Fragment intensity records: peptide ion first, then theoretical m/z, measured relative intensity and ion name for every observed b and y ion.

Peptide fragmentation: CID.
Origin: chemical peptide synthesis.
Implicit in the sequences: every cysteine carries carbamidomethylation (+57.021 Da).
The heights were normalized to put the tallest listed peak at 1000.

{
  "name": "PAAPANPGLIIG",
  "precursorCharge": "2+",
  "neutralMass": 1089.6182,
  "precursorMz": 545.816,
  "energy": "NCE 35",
  "ions": [[169.097,32,"b2"],[189.123,229,"y2"],[240.134,130,"b3"],[302.207,162,"y3"],[337.187,11,"b4"],[408.224,146,"b5"],[415.292,41,"y4"],[522.267,1000,"b6"],[569.366,885,"y6"],[619.320,26,"b7"],[676.341,11,"b8"],[683.409,132,"y7"],[754.446,19,"y8"],[789.425,455,"b9"],[851.499,372,"y9"],[902.509,962,"b10"]]
}

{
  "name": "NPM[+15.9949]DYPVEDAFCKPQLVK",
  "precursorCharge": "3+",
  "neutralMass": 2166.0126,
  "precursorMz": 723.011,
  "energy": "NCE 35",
  "ions": [[212.103,8,"b2"],[244.166,5,"y4^2"],[246.181,26,"y2"],[359.138,31,"b3"],[359.265,31,"y3"],[436.755,32,"y7^2"],[474.165,53,"b4"],[487.324,21,"y4"],[510.289,35,"y8^2"],[545.807,138,"y9^2"],[584.377,117,"y5"],[603.321,118,"y10^2"],[637.229,95,"b5"],[712.472,903,"y6"],[717.376,7,"y12^2"],[734.281,8,"b6"],[765.903,1000,"y13^2"],[792.329,16,"b13^2"],[833.350,38,"b7"],[840.855,12,"b14^2"],[847.435,399,"y14^2"],[872.502,72,"y7"],[904.885,795,"b15^2"],[904.948,795,"y15^2"],[961.427,32,"b16^2"],[962.392,29,"b8"],[978.466,306,"y16^2"],[1010.961,58,"b17^2"],[1019.571,55,"y8"],[1077.419,27,"b9"],[1090.608,21,"y9"],[1148.456,21,"b10"],[1205.635,8,"y10"],[1295.525,6,"b11"],[1334.677,6,"y11"],[1455.556,5,"b12"],[1530.798,4,"y13"]]
}

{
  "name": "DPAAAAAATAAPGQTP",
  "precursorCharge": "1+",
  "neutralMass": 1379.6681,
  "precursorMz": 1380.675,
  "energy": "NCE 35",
  "ions": [[426.198,4,"b5"],[497.235,14,"b6"],[499.251,43,"y5"],[568.273,37,"b7"],[570.288,60,"y6"],[639.310,75,"b8"],[641.325,5,"y7"],[740.357,75,"b9"],[742.373,18,"y8"],[811.394,115,"b10"],[813.410,18,"y9"],[882.432,1000,"b11"],[955.484,7,"y11"],[979.484,12,"b12"],[1026.521,6,"y12"],[1036.506,6,"b13"],[1097.559,3,"y13"],[1164.564,154,"b14"],[1168.596,3,"y14"],[1265.612,644,"b15"],[1265.648,644,"y15"]]
}

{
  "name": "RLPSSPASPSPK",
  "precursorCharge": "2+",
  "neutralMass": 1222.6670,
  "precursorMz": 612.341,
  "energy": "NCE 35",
  "ions": [[244.166,513,"y2"],[270.192,62,"b2"],[319.685,6,"b6^2"],[331.198,75,"y3"],[342.190,21,"y7^2"],[355.203,13,"b7^2"],[367.245,11,"b3"],[385.706,6,"y8^2"],[398.719,43,"b8^2"],[428.250,217,"y4"],[429.222,38,"y9^2"],[447.246,21,"b9^2"],[454.277,39,"b4"],[477.748,38,"y10^2"],[490.762,28,"b10^2"],[515.282,144,"y5"],[534.290,14,"y11^2"],[539.288,10,"b11^2"],[541.309,196,"b5"],[586.320,25,"y6"],[638.362,12,"b6"],[683.372,159,"y7"],[709.399,276,"b7"],[770.404,44,"y8"],[796.431,900,"b8"],[857.436,17,"y9"],[893.484,22,"b9"],[954.489,217,"y10"],[980.516,1000,"b10"],[1067.573,102,"y11"],[1077.569,34,"b11"]]
}

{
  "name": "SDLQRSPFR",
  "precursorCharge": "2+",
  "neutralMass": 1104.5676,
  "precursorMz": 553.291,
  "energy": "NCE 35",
  "ions": [[175.119,48,"y1"],[203.066,8,"b2"],[316.150,11,"b3"],[322.187,6,"y2"],[331.690,7,"y5^2"],[344.175,2,"b6^2"],[392.701,3,"b7^2"],[395.720,16,"y6^2"],[419.240,61,"y3"],[444.209,43,"b4"],[452.262,1000,"y7^2"],[466.235,8,"b8^2"],[506.272,104,"y4"],[509.775,11,"y8^2"],[600.310,45,"b5"],[662.373,7,"y5"],[687.342,41,"b6"],[784.395,4,"b7"],[790.432,4,"y6"],[903.516,19,"y7"],[931.463,102,"b8"]]
}

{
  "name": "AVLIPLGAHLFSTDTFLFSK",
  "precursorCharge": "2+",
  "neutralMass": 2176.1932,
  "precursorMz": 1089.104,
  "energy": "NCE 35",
  "ions": [[381.213,34,"y3"],[397.281,19,"b4"],[493.313,2,"b10^2"],[494.297,37,"y4"],[494.334,37,"b5"],[566.847,1,"b11^2"],[596.798,2,"y10^2"],[607.418,9,"b6"],[610.364,1,"b12^2"],[641.366,14,"y5"],[653.340,1,"y11^2"],[664.439,7,"b7"],[718.401,9,"b14^2"],[721.869,12,"y12^2"],[735.476,16,"b8"],[742.413,80,"y6"],[757.388,7,"y13^2"],[768.925,6,"b15^2"],[785.899,22,"y14^2"],[842.441,11,"y15^2"],[842.459,11,"b16^2"],[857.440,24,"y7"],[872.535,59,"b9"],[890.967,1000,"y16^2"],[899.001,5,"b17^2"],[958.488,36,"y8"],[972.535,7,"b18^2"],[985.619,73,"b10"],[1016.051,8,"b19^2"],[1045.520,92,"y9"],[1053.585,7,"y19^2"],[1132.688,53,"b11"],[1192.589,179,"y10"],[1219.720,13,"b12"],[1305.672,108,"y11"],[1320.767,9,"b13"],[1435.794,64,"b14"],[1442.731,141,"y12"],[1513.769,49,"y13"],[1536.842,12,"b15"],[1570.790,84,"y14"],[1683.874,46,"y15"],[1683.911,46,"b16"],[1780.927,455,"y16"],[1796.995,39,"b17"],[1894.011,8,"y17"],[1944.063,19,"b18"]]
}

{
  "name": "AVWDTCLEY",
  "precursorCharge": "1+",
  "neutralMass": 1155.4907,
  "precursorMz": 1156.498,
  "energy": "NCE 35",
  "ions": [[357.192,7,"b3"],[424.208,5,"y3"],[472.219,27,"b4"],[573.267,99,"b5"],[584.238,49,"y4"],[685.286,43,"y5"],[733.297,132,"b6"],[800.313,29,"y6"],[846.381,392,"b7"],[975.424,1000,"b8"],[986.392,223,"y7"],[1085.461,1,"y8"]]
}

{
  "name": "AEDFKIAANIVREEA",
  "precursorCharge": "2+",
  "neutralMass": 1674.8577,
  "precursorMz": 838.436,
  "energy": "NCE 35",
  "ions": [[316.114,111,"b3"],[348.140,5,"y3"],[388.203,1,"b7^2"],[451.241,2,"y8^2"],[463.182,102,"b4"],[504.241,203,"y4"],[537.285,20,"b10^2"],[543.301,12,"y10^2"],[591.277,77,"b5"],[603.310,155,"y5"],[607.349,96,"y11^2"],[664.870,155,"b12^2"],[680.883,464,"y12^2"],[704.361,332,"b6"],[716.394,93,"y6"],[729.391,201,"b13^2"],[738.396,198,"y13^2"],[775.398,177,"b7"],[793.912,522,"b14^2"],[802.918,166,"y14^2"],[830.437,239,"y7"],[846.436,41,"b8"],[901.474,413,"y8"],[960.479,34,"b9"],[972.511,1000,"y9"],[1073.563,64,"b10"],[1085.595,732,"y10"],[1172.631,95,"b11"],[1213.690,106,"y11"],[1328.732,24,"b12"],[1360.758,16,"y12"],[1457.775,8,"b13"],[1475.785,11,"y13"],[1586.817,1,"b14"]]
}

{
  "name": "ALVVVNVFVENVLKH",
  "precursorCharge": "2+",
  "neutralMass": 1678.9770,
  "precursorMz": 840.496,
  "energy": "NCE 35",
  "ions": [[284.172,246,"y2"],[284.197,246,"b3"],[383.265,293,"b4"],[397.256,95,"y3"],[482.334,131,"b5"],[493.277,12,"y8^2"],[496.324,25,"y4"],[596.377,250,"b6"],[599.833,60,"y10^2"],[610.367,272,"y5"],[649.367,300,"y11^2"],[695.445,405,"b7"],[698.901,397,"y12^2"],[739.410,368,"y6"],[748.435,505,"y13^2"],[941.582,65,"b9"],[985.547,1000,"y8"],[1070.625,46,"b10"],[1084.615,363,"y9"],[1184.667,120,"b11"],[1198.658,815,"y10"],[1283.736,350,"b12"],[1297.726,413,"y11"],[1396.795,307,"y12"],[1396.820,307,"b13"],[1495.863,35,"y13"],[1524.915,116,"b14"]]
}

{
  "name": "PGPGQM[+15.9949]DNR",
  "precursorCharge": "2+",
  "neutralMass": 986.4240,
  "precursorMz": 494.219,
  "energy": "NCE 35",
  "ions": [[155.081,23,"b2"],[175.119,47,"y1"],[252.134,24,"b3"],[276.116,19,"y4^2"],[289.162,595,"y2"],[340.145,7,"y5^2"],[368.656,31,"y6^2"],[404.189,70,"y3"],[417.182,1000,"y7^2"],[445.693,263,"y8^2"],[551.224,101,"y4"],[584.250,63,"b6"],[679.283,51,"y5"],[699.277,561,"b7"],[736.304,44,"y6"],[813.320,10,"b8"],[833.357,31,"y7"],[890.378,85,"y8"]]
}

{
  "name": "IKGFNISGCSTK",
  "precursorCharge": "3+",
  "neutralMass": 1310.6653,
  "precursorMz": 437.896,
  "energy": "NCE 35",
  "ions": [[147.113,105,"y1"],[150.108,2,"b3^2"],[168.100,2,"y3^2"],[242.186,65,"b2"],[248.115,34,"y4^2"],[248.160,34,"y2"],[276.626,150,"y5^2"],[280.663,28,"b5^2"],[299.208,47,"b3"],[320.142,267,"y6^2"],[335.193,98,"y3"],[337.205,489,"b6^2"],[376.684,227,"y7^2"],[380.721,874,"b7^2"],[409.232,295,"b8^2"],[433.705,56,"y8^2"],[446.276,43,"b4"],[489.247,44,"b9^2"],[495.223,81,"y4"],[507.240,66,"y9^2"],[532.763,952,"b10^2"],[535.750,203,"y10^2"],[552.245,914,"y5"],[560.319,240,"b5"],[583.287,150,"b11^2"],[599.798,682,"y11^2"],[639.277,1000,"y6"],[673.403,175,"b6"],[752.361,25,"y7"],[760.435,88,"b7"]]
}

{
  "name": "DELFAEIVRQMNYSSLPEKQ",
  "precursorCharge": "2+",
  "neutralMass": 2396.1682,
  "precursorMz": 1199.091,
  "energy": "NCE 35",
  "ions": [[358.161,11,"b3"],[404.214,3,"y3"],[501.267,299,"y4"],[505.229,13,"b4"],[576.266,8,"b5"],[601.314,11,"b10^2"],[614.351,47,"y5"],[666.834,5,"b11^2"],[701.383,41,"y6"],[705.309,32,"b6"],[723.856,17,"b12^2"],[788.415,89,"y7"],[790.398,5,"y13^2"],[805.388,56,"b13^2"],[818.393,40,"b7"],[848.904,19,"b14^2"],[892.420,8,"b15^2"],[911.462,37,"y15^2"],[917.461,35,"b8"],[946.980,29,"y16^2"],[948.962,20,"b16^2"],[951.478,67,"y8"],[997.488,6,"b17^2"],[1020.515,56,"y17^2"],[1065.521,98,"y9"],[1073.563,106,"b9"],[1077.057,125,"y18^2"],[1126.057,127,"b19^2"],[1141.578,481,"y19^2"],[1201.621,13,"b10"],[1324.620,49,"y11"],[1332.662,177,"b11"],[1446.705,142,"b12"],[1480.721,97,"y12"],[1579.790,55,"y13"],[1609.768,198,"b13"],[1692.874,40,"y14"],[1696.800,130,"b14"],[1783.832,114,"b15"],[1821.916,24,"y15"],[1892.953,11,"y16"],[1896.916,1000,"b16"],[1993.969,3,"b17"]]
}

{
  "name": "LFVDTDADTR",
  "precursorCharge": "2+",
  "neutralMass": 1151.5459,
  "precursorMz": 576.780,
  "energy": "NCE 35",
  "ions": [[175.119,15,"y1"],[261.160,464,"b2"],[276.167,26,"y2"],[289.132,2,"y5^2"],[339.656,3,"y6^2"],[360.228,137,"b3"],[391.194,33,"y3"],[397.170,1,"y7^2"],[446.704,60,"y8^2"],[462.231,68,"y4"],[475.255,96,"b4"],[520.238,57,"y9^2"],[576.303,1,"b5"],[577.258,1,"y5"],[678.305,149,"y6"],[691.330,53,"b6"],[762.367,36,"b7"],[793.332,497,"y7"],[877.394,14,"b8"],[892.401,1000,"y8"],[978.441,5,"b9"],[1039.469,39,"y9"]]
}

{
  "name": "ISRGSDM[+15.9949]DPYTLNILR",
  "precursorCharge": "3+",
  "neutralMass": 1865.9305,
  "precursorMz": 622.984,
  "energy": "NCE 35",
  "ions": [[175.119,10,"y1"],[201.123,55,"b2"],[201.147,55,"y3^2"],[207.627,16,"b4^2"],[251.143,17,"b5^2"],[258.169,22,"y4^2"],[288.203,193,"y2"],[314.711,32,"y5^2"],[357.224,105,"b3"],[365.235,57,"y6^2"],[382.174,41,"b7^2"],[401.287,87,"y3"],[414.246,48,"b4"],[439.687,481,"b8^2"],[488.214,134,"b9^2"],[495.293,1000,"y8^2"],[501.278,52,"b5"],[515.330,427,"y4"],[552.806,78,"y9^2"],[569.745,483,"b10^2"],[616.305,325,"b6"],[626.324,13,"y10^2"],[628.414,194,"y5"],[676.811,123,"b12^2"],[683.837,145,"y11^2"],[727.353,65,"y12^2"],[729.462,531,"y6"],[733.833,140,"b13^2"],[763.340,154,"b7"],[790.375,274,"b14^2"],[833.914,121,"y14^2"],[846.917,121,"b15^2"],[877.431,104,"y15^2"],[878.367,775,"b8"],[892.525,138,"y7"],[975.420,37,"b9"],[989.578,304,"y8"],[1104.605,50,"y9"],[1138.483,21,"b10"],[1251.640,5,"y10"]]
}